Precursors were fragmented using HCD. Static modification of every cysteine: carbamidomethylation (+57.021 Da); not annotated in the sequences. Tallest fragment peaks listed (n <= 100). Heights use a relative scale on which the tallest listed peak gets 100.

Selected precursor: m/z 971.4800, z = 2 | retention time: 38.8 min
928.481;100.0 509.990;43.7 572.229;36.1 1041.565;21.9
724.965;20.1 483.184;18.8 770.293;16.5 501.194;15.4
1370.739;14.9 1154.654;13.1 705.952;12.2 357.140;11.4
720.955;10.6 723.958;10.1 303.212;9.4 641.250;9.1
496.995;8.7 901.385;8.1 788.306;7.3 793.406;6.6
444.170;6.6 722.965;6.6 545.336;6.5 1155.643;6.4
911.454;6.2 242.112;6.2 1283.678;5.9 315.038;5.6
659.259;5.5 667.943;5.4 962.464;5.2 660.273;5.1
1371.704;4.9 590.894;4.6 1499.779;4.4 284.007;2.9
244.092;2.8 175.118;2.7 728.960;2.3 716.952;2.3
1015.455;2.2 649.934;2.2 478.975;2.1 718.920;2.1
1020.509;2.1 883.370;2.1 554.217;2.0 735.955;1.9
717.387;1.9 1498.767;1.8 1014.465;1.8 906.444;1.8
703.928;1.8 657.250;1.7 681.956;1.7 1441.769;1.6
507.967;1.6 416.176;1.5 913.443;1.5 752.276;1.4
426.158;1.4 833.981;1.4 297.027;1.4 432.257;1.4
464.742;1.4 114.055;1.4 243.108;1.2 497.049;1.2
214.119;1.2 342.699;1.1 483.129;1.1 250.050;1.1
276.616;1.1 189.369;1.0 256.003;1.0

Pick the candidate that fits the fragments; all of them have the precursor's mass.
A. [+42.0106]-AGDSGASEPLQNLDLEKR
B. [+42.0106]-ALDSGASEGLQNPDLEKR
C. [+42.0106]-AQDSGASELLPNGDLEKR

Result: C, [+42.0106]-AQDSGASELLPNGDLEKR. Count the b and y ions that match: 7 for A, 5 for B and 23 for C.

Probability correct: 99%
Peak identities:
114.055: b1
175.118: y1
214.119: a2
242.112: b2
244.092: internal QD
303.212: y2
357.140: b3
416.176: a4
426.158: b4-H2O
432.257: y3
444.170: b4
483.184: b5-H2O
501.194: b5
545.336: y4
554.217: b6-H2O
572.229: b6
641.250: b7-H2O
659.259: b7
717.387: y6
770.293: b8-H2O
788.306: b8
793.406: y15++
883.370: b9-H2O
901.385: b9
906.444: y17-NH3++
911.454: y8-NH3
928.481: y8
962.464: precursor-H2O++
1014.465: b10
1041.565: y9
1154.654: y10
1283.678: y11
1370.739: y12
1441.769: y13
1498.767: y14